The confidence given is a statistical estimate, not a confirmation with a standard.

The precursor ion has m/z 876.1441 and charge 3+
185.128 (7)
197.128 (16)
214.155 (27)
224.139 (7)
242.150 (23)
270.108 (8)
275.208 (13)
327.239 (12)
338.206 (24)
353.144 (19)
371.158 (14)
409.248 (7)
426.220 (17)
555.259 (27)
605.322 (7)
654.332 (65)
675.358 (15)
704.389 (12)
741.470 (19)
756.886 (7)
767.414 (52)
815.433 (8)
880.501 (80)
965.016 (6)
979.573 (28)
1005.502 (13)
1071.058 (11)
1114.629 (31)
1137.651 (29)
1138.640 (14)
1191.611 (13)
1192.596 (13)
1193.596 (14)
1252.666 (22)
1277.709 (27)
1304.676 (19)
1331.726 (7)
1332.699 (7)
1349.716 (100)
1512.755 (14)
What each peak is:
y12 1349.716
y7 880.501
y5 654.332
y6 767.414
b11 1114.629
y10 1137.651
y8 979.573
b12 1277.709
y4 555.259
y11 1252.666
b7 741.470
y3 426.220
y12^2 675.358
internal PDGT 371.158
y22-NH3^2 1191.611
b3 327.239
internal PDG 270.108
y12-NH3 1332.699
y13^2 756.886
y12-H2O 1331.726
Candidate peptides: {"KVVLMGLSGTQYPDGTVLIVENHR": "fairly confident"}
PTMs: none | Theoretical neutral mass: 2625.3949 Da | Error: +5.9 ppm | Matched intensity: 68% | Bonds covered: 12 of 23 | Taxon: Dreissena polymorpha | Stretches of unproven order: K1-V3, L4-L7, S8-Q11, G15-T16, N22-R24

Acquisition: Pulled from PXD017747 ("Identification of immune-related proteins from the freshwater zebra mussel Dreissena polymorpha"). Organism: Dreissena polymorpha. Cleavage enzyme: trypsin. Instrument: Q Exactive HF.